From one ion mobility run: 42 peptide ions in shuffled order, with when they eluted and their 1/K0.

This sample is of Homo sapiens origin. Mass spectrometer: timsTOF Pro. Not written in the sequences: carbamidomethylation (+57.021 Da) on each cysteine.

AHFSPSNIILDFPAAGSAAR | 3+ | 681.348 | 74.9 min | 0.865
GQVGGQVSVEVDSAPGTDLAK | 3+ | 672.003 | 53.7 min | 0.939
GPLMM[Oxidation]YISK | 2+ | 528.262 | 47.9 min | 0.872
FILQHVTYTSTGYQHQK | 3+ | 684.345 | 41.8 min | 0.956
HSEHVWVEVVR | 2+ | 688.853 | 35.7 min | 0.977
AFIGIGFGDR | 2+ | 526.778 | 64.5 min | 0.846
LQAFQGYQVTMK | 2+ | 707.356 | 55.0 min | 0.993
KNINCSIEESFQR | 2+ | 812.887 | 38.4 min | 1.030
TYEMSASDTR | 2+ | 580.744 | 24.3 min | 0.887
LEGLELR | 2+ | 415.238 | 35.7 min | 0.773
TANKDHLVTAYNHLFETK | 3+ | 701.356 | 44.4 min | 0.946
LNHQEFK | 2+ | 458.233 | 4.0 min | 0.817
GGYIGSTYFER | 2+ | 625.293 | 50.2 min | 0.938
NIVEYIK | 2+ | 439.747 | 51.8 min | 0.788
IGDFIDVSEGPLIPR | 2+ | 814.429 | 83.3 min | 1.069
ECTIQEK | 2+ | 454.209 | 4.8 min | 0.809
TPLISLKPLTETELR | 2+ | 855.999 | 69.9 min | 1.167
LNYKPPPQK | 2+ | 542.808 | 19.7 min | 0.914
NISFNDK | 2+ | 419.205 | 25.9 min | 0.759
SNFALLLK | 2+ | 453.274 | 61.2 min | 0.805
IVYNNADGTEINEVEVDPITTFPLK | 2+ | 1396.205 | 88.4 min | 1.336
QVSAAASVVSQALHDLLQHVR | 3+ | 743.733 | 99.7 min | 0.997
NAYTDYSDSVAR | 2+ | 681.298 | 36.8 min | 0.970
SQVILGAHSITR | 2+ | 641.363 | 34.9 min | 0.988
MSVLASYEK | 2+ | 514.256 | 40.7 min | 0.859
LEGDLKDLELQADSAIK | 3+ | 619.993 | 67.2 min | 0.840
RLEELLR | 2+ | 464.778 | 34.3 min | 0.840
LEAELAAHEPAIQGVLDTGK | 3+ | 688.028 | 63.9 min | 0.858
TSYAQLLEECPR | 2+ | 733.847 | 55.4 min | 0.993
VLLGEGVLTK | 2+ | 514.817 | 54.2 min | 0.872
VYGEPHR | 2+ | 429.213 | 10.6 min | 0.773
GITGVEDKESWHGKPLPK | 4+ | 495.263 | 34.4 min | 0.793
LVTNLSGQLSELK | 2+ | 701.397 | 61.1 min | 0.965
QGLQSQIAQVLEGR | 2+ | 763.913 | 74.0 min | 1.010
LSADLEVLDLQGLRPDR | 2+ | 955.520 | 88.8 min | 1.152
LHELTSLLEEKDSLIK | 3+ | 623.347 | 64.4 min | 0.896
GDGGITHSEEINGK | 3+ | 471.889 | 21.7 min | 0.763
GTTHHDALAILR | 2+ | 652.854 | 32.0 min | 0.967
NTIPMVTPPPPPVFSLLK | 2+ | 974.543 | 100.1 min | 1.149
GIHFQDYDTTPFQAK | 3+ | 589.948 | 55.4 min | 0.865
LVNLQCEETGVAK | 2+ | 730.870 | 42.4 min | 0.990
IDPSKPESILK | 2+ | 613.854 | 42.9 min | 0.929